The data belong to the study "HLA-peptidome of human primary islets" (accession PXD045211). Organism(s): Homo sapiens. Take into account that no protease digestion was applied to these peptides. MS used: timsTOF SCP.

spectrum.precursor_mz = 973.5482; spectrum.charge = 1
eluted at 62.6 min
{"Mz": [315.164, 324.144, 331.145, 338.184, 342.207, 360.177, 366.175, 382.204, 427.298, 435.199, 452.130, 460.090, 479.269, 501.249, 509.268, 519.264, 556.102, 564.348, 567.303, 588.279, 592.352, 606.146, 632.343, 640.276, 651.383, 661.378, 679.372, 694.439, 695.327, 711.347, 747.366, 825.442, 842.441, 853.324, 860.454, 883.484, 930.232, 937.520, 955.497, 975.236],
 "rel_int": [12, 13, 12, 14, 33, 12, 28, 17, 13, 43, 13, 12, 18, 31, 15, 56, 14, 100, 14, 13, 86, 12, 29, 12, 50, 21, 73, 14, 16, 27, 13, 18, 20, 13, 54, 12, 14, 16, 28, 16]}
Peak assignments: y3 +SYL at 382.204, y4 +H at 519.264, y5 +L at 632.343, y6 +D at 747.366, y7 +L at 860.454, b3 +LLD at 342.207, b5 +LH at 592.352, b6 +S at 679.372, b7 +Y at 842.441, y4-H2O at 501.249, b6-H2O at 661.378, a5 at 564.348, a6 at 651.383, parent-H2O at 955.497, internal LHS at 338.184, internal DLH at 366.175, internal LDLH at 479.269
Call: LLDLHSYL (99%)
Modified residues: none
Formula: C46H72N10O13
Calculated mass: 972.5280 Da
Error: +13.2 ppm
Intensity explained: 65%
Cleavages seen: 7 of 7
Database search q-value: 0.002
From protein: E3 ubiquitin-protein ligase MARCHF6 (MARCHF6, O60337)
Position in protein: 563-570
Protein's organism: Homo sapiens
Observed mass: 972.541 Da
Order taken from the database: none